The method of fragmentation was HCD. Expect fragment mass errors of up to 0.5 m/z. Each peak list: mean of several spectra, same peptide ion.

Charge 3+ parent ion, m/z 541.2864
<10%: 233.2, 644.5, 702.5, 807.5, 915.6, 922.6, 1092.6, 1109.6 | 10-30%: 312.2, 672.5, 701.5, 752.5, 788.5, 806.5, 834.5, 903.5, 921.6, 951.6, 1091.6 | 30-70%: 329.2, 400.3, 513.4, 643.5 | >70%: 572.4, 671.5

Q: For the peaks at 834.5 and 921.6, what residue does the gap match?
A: It works out to 87.1, which fits serine (S) (residue mass 87.0).

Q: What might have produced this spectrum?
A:
#1 RSWAAVYSTSLAPGR	very strong

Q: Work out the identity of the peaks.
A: b6 (671.5); b5 (572.4); y4 (400.3); y5 (513.4); y3 (329.2); a6 (643.5); b7 (834.5); y8 (788.5); b6 13C (672.5); y7 (701.5); y3-NH3 (312.2); a7 (806.5); b10-H2O (1091.6); b8-H2O (903.5); y9 (951.6); b8 (921.6); y7 13C (702.5); b10 (1109.6); b8 13C (922.6)

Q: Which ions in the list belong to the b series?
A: b5, b6, b7, b8 and b10.

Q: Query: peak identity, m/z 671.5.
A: m/z: 671.5 | Ion: b6 | Description: the first 6 residues (RSWAAV), charge 1+

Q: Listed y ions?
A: y3, y4, y5, y7, y8 and y9.